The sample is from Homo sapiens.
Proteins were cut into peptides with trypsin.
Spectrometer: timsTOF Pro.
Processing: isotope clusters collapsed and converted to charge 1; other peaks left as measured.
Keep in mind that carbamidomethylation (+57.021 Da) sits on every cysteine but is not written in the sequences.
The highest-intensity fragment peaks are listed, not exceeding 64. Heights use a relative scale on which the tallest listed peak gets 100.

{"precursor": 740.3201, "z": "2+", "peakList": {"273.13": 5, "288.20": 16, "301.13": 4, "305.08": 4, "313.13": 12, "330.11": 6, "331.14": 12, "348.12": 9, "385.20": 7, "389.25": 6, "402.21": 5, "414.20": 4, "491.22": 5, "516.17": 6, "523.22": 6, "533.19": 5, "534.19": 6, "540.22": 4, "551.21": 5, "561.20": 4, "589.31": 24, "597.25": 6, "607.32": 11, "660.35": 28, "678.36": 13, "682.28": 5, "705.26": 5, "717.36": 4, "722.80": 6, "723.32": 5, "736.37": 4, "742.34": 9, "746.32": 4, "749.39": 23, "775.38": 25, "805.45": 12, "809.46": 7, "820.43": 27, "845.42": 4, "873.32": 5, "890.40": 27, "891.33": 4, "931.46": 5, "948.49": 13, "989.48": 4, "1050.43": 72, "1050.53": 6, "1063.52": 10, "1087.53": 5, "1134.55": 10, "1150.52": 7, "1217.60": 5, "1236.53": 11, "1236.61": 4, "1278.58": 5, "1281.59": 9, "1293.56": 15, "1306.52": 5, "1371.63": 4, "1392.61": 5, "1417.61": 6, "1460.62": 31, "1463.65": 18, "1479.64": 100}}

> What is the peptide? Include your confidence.
WGSVCDDAWDLR
Estimated confidence: 99%

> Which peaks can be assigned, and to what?
288.20 is y2, 313.13 is b3-H2O, 331.14 is b3, 589.31 is y4, 660.35 is y5, 705.26 is b6, 775.38 is y6, 873.32 is b8-H2O, 890.40 is y7, 891.33 is b8, 1050.43 is y8, 1236.53 is y10, 1293.56 is y11, 1479.64 is p

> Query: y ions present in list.
y2, y4, y5, y6, y7, y8, y10 and y11.

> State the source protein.
Soluble scavenger receptor cysteine-rich domain-containing protein SSC5D (SSC5D, A1L4H1), residues 325 to 336.